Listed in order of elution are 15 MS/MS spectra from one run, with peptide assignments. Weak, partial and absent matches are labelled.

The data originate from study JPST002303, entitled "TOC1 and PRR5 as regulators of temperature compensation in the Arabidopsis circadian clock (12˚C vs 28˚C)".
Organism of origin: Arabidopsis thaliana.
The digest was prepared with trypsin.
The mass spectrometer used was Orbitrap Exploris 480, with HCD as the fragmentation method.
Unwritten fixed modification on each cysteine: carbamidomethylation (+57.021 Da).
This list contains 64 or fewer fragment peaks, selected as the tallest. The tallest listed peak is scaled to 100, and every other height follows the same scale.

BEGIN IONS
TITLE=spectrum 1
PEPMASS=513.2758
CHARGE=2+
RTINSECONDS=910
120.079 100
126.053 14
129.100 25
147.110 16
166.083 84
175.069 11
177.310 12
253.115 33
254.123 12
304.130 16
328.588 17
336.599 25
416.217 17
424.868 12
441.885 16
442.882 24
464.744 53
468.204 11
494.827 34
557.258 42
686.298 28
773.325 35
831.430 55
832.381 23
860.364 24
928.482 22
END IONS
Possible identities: unassigned

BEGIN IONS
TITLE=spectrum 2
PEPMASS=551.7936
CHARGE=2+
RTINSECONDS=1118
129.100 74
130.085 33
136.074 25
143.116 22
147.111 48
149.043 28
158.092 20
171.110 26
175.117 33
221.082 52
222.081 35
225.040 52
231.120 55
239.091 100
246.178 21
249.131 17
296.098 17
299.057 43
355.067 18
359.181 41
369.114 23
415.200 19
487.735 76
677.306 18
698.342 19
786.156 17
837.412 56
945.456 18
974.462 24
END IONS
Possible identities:
- KHWQNYVK [moderate, 65%]
Assigned peaks: {"130.085": "y(1)-17", "136.074": "Y immonium", "147.111": "y(1)", "246.178": "y(2)", "249.131": "b(2)-17", "677.306": "b(5)-17", "837.412": "y(6)"}

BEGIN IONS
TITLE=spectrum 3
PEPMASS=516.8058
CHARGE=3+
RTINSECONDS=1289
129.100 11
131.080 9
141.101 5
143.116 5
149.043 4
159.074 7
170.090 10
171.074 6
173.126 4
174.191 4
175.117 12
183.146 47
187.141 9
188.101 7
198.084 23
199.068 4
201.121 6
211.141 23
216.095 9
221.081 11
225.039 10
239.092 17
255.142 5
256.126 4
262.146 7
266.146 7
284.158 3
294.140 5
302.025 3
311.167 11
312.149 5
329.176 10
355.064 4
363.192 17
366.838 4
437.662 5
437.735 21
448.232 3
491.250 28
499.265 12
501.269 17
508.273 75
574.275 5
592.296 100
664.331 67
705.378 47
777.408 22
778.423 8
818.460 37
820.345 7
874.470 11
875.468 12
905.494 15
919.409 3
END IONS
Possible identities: unknown

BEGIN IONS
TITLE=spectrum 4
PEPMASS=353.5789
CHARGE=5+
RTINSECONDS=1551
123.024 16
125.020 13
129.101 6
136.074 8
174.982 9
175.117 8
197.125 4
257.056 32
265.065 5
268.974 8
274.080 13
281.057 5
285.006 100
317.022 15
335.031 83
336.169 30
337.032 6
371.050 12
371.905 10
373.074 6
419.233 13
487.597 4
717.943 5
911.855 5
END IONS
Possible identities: no confident match

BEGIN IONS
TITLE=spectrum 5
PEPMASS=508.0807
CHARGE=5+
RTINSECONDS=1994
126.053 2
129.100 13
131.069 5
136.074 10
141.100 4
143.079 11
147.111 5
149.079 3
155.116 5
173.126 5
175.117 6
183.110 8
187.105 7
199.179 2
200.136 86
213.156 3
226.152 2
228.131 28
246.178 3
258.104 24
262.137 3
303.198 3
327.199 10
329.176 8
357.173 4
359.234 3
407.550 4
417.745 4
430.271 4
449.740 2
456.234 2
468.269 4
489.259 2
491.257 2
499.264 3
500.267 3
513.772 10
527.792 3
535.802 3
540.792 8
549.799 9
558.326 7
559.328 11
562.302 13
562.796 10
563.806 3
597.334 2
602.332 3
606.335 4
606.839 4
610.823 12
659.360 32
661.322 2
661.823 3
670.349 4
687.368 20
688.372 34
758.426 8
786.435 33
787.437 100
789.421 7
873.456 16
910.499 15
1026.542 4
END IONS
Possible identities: unidentified

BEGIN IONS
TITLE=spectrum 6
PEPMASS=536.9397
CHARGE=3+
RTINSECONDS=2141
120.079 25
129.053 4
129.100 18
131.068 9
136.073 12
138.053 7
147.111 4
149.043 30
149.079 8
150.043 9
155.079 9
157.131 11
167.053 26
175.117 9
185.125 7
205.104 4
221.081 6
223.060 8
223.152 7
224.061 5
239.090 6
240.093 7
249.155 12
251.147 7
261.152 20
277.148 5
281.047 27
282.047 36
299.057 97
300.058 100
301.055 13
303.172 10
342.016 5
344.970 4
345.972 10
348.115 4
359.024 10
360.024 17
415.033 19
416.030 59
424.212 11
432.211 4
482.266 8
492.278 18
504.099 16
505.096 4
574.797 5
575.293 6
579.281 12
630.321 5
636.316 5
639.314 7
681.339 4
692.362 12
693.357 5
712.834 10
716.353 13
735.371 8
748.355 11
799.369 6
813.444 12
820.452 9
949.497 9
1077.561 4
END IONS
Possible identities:
- IAM[+15.9949]EAQEKLFEQR [very strong, 99%]
Modifications: oxidation on M3
Molecular formula: C69H113N19O23S
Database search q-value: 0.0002
Assigned peaks: {"120.079": "F immonium", "157.131": "a(2)", "175.117": "y(1)", "185.125": "b(2)", "303.172": "y(2)", "432.211": "y(3)", "574.797": "y(9)^2+", "579.281": "y(4)", "630.321": "y(10)-18^2+", "639.314": "y(10)^2+", "692.362": "y(5)", "712.834": "y(11)^2+", "716.353": "y(12)-64^2+", "748.355": "y(12)^2+", "820.452": "y(6)", "949.497": "y(7)", "1077.561": "y(8)"}

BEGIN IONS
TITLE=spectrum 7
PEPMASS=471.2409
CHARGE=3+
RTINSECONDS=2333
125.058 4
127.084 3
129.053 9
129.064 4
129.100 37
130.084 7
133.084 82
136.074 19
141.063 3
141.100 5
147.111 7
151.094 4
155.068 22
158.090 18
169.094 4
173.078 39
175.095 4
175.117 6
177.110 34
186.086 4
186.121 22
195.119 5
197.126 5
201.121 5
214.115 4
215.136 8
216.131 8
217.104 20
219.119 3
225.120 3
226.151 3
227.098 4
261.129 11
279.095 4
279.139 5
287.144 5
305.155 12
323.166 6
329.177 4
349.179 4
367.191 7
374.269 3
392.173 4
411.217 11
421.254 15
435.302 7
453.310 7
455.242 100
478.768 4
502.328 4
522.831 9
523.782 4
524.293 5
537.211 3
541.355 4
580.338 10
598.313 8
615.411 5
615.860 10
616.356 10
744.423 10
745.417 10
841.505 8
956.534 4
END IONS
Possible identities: not identified

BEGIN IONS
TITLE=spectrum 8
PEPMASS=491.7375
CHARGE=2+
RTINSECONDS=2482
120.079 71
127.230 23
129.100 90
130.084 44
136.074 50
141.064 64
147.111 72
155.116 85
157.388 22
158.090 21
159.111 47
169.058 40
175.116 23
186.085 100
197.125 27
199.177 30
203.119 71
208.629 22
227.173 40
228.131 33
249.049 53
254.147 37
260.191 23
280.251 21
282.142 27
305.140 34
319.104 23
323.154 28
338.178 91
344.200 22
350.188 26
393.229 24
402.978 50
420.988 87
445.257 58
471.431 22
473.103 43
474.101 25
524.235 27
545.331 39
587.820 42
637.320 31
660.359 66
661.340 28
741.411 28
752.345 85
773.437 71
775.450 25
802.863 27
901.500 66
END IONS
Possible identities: no peptide assigned

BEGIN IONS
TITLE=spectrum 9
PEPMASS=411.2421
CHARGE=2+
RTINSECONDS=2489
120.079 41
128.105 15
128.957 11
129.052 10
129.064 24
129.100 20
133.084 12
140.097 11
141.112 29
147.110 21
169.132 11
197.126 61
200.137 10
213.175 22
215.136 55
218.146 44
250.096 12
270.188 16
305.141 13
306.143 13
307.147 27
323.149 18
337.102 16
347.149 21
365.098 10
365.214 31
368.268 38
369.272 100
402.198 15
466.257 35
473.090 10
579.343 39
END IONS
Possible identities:
- EILTFAK [strong, 90%]
Modifications: none
Molecular formula: C39H64N8O11
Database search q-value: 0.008
Assigned peaks: {"120.079": "F immonium", "129.100": "y(1)-18", "147.110": "y(1)", "200.137": "y(2)-18", "215.136": "a(2)", "218.146": "y(2)", "365.214": "y(3)", "466.257": "y(4)", "579.343": "y(5)"}

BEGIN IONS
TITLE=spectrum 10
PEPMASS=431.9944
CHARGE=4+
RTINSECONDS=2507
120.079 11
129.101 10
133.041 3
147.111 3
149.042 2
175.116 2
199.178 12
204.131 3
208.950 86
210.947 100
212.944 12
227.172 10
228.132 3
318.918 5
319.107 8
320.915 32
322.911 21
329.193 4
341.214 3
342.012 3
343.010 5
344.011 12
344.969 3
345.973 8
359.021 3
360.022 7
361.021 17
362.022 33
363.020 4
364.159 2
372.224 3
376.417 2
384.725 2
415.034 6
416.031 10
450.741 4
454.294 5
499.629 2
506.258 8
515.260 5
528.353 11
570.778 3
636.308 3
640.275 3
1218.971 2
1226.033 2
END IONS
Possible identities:
- LLINLEEDEQPRKK [strong, 90%]
Modifications: none
Molecular formula: C75H129N21O25
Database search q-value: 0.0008
Assigned peaks: {"129.101": "y(1)-18", "147.111": "y(1)", "199.178": "a(2)", "227.172": "b(2)", "450.741": "y(7)^2+", "454.294": "b(4)", "506.258": "y(8)-18^2+", "515.260": "y(8)^2+", "528.353": "y(4)", "570.778": "y(9)-18^2+"}

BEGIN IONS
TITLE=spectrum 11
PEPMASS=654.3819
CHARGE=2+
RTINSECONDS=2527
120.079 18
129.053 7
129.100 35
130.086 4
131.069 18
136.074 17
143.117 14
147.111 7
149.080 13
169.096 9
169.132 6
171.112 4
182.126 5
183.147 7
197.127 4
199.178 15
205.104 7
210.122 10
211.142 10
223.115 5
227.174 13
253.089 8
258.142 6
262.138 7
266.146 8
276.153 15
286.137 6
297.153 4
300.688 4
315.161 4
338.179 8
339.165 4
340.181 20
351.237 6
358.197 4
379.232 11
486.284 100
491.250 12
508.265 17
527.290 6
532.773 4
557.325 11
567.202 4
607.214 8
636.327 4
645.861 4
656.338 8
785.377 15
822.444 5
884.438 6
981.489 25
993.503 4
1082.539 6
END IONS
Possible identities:
- KEKIYVAVTEK [weak, 40%]
Assigned peaks: {"130.086": "y(1)-17", "136.074": "Y immonium", "147.111": "y(1)", "258.142": "b(2)", "276.153": "y(2)", "645.861": "precursor-17^2+"}

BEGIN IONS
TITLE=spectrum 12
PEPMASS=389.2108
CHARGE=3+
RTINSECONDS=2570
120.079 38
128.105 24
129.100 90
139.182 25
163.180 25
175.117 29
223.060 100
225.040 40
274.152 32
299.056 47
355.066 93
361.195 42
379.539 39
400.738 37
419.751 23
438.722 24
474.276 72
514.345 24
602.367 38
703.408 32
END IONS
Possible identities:
- M[+15.9949]FAPTKIWR [strong, 95%]
Modifications: oxidation on M1
Molecular formula: C55H84N14O12S
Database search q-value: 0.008
Assigned peaks: {"120.079": "F immonium", "175.117": "y(1)", "361.195": "y(2)", "400.738": "y(6)^2+", "474.276": "y(3)", "602.367": "y(4)", "703.408": "y(5)"}

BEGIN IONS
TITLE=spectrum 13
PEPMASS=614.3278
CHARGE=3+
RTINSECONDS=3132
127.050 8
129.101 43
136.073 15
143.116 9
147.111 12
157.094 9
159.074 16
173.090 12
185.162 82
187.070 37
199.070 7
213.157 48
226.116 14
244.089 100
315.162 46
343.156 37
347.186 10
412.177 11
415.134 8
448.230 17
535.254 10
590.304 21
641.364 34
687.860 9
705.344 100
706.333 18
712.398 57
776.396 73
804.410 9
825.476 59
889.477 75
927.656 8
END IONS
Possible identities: no confident match

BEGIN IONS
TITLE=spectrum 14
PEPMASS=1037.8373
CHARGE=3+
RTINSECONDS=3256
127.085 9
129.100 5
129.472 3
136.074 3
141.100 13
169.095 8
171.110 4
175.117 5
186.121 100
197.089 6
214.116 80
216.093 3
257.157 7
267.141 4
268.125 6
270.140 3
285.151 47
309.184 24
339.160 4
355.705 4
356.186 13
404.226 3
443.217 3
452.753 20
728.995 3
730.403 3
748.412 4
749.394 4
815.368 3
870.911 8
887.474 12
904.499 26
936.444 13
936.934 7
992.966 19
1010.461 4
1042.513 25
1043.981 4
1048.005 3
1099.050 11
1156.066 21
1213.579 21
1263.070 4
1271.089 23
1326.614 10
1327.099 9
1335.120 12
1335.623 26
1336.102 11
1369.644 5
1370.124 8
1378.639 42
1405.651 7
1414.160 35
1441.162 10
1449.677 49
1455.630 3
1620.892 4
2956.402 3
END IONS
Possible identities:
- NVAASQDDNIVLMNQYNTSEPPPNAPRR [very strong, 99%]
Modifications: none
Molecular formula: C130H207N41O46S
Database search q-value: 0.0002
Assigned peaks: {"136.074": "Y immonium", "141.100": "AP-28 internal", "169.095": "AP internal", "171.110": "VA internal", "175.117": "y(1)", "186.121": "a(2)", "197.089": "b(2)-17", "214.116": "b(2)", "216.093": "SQ internal", "257.157": "a(3)", "267.141": "b(3)-18", "268.125": "b(3)-17", "285.151": "b(3)", "339.160": "b(4)-17", "355.705": "y(6)^2+", "356.186": "b(4)", "404.226": "y(7)^2+", "443.217": "b(5)", "452.753": "y(8)^2+", "870.911": "y(15)^2+", "887.474": "y(8)-17", "904.499": "y(8)", "936.444": "y(16)^2+", "992.966": "y(17)^2+", "1042.513": "y(18)^2+", "1099.050": "y(19)^2+", "1156.066": "y(20)^2+", "1213.579": "y(21)^2+", "1271.089": "y(22)^2+", "1326.614": "y(23)-17^2+", "1335.120": "y(23)^2+", "1335.623": "y(23)^2+ iso1", "1369.644": "y(24)-18^2+", "1370.124": "y(24)-17^2+", "1378.639": "y(24)^2+", "1405.651": "y(25)-17^2+", "1414.160": "y(25)^2+", "1441.162": "y(26)-17^2+", "1449.677": "y(26)^2+"}

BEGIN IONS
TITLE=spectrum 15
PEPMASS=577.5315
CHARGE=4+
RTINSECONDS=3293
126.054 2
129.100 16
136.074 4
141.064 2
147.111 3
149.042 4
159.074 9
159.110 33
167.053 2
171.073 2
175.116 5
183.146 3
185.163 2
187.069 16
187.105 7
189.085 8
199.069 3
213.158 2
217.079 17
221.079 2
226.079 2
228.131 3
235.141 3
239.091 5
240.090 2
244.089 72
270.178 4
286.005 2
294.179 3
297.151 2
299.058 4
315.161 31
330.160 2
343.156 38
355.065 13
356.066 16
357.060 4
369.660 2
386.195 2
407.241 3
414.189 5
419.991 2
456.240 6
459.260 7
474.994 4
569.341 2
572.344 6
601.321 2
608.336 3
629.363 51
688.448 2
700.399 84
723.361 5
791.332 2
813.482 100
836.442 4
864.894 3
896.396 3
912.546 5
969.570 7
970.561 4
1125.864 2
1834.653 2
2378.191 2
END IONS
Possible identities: no confident match